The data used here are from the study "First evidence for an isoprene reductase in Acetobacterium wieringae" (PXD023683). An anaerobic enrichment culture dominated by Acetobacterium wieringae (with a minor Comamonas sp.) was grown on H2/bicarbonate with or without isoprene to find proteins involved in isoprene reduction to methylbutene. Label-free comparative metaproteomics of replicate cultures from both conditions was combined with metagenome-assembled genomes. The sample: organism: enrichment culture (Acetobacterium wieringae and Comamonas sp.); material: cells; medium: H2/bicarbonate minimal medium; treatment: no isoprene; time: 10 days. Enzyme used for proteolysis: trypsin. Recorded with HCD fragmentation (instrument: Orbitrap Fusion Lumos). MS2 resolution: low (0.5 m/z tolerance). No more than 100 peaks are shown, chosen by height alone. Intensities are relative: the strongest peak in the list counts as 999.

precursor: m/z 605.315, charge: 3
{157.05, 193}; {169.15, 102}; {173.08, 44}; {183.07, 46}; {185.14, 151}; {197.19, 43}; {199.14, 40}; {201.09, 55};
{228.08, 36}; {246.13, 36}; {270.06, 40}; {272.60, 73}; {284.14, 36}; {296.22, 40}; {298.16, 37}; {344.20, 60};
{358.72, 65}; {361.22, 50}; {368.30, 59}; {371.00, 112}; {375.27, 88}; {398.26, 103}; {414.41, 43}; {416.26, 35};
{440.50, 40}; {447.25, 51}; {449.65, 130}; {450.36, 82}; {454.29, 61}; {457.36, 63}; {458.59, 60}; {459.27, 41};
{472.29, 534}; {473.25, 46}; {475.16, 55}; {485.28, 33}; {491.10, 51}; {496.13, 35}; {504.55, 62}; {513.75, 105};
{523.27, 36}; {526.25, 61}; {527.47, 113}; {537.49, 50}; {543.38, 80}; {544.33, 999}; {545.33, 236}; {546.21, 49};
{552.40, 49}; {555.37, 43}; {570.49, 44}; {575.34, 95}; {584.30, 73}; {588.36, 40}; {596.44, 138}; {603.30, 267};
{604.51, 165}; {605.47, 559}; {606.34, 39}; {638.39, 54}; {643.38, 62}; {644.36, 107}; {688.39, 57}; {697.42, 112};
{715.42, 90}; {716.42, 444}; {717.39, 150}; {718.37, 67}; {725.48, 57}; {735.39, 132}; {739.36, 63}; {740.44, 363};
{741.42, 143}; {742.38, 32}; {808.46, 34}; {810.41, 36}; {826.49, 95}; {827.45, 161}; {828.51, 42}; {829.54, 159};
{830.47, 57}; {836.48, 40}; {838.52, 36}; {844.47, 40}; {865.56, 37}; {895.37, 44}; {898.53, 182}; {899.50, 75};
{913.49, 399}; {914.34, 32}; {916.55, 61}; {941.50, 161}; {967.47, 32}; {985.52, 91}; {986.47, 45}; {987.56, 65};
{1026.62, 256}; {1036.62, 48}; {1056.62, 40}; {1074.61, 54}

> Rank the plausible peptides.
1. KEDMVIISASPVPGNEK (99%)

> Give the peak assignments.
ion	m/z
y(5)	544.33
b(6)	716.42
y(7)	740.44
b(5)	603.30
y(5)+i	545.33
y(9)	898.53
y(8)	827.45
b(7)	829.54
b(6)+i	717.39
y(7)+i	741.42
y(9)(2+) or b(8)-H2O(2+)	449.65
y(7)(2+)	371.00
a(5)	575.34
y(10)	985.52
b(9)	987.56
y(6)	643.38
b(8)	916.55
b(7)+i	830.47
b(10)	1074.61
y(4)	447.25
y(10)+i	986.47
y(8)(2+)	414.41
y(8)+i	828.51
b(10)-H2O	1056.62

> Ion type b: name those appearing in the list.
b5, b6, b7, b8, b9 and b10.

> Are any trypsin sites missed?
1 in total, after K1.

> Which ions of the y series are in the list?
y4, y5, y6, y7, y8, y9 and y10.